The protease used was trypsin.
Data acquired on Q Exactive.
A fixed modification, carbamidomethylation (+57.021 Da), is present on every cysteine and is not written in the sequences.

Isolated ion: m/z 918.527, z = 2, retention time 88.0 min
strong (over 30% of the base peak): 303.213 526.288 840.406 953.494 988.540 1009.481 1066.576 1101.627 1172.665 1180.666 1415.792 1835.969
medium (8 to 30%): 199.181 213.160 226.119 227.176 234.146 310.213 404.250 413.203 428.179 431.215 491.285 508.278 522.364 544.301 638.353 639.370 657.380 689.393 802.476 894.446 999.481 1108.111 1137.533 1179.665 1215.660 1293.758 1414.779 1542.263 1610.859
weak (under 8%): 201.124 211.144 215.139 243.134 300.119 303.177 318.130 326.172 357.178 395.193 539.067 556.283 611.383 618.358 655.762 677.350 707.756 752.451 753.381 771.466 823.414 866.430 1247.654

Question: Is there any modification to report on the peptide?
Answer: Modifications to report: none.

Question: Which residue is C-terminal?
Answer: Lysine, i.e. K.

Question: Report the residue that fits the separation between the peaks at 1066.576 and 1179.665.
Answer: Difference 113.089, in line with leucine or isoleucine (L/I) (residue mass 113.084).

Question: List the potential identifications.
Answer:
1) LLSETLLLLSDFSGLSK 99%

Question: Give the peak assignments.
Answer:
y8: 840.406
y9: 953.494
y10: 1066.576
b5-H2O: 526.288
b6-H2O: 639.370
a2: 199.181
y6: 638.353
y4: 404.250
y5: 491.285
b5: 544.301
b6: 657.380
b13-H2O: 1414.779
y2: 234.146
b2: 227.176
int(LSET): 431.215
y11: 1179.665
int(SET): 318.130
b7-H2O: 752.451
y7: 753.381
int(SET-H2O): 300.119

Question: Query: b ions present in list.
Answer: b2, b5 and b6.

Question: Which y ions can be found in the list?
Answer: y2, y4, y5, y6, y7, y8, y9, y10 and y11.

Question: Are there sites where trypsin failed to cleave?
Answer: None present.

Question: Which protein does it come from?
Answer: Uncharacterized protein (FUT82_09350, A0A0B7GYC7, Treponema phagedenis), residues 98 to 114.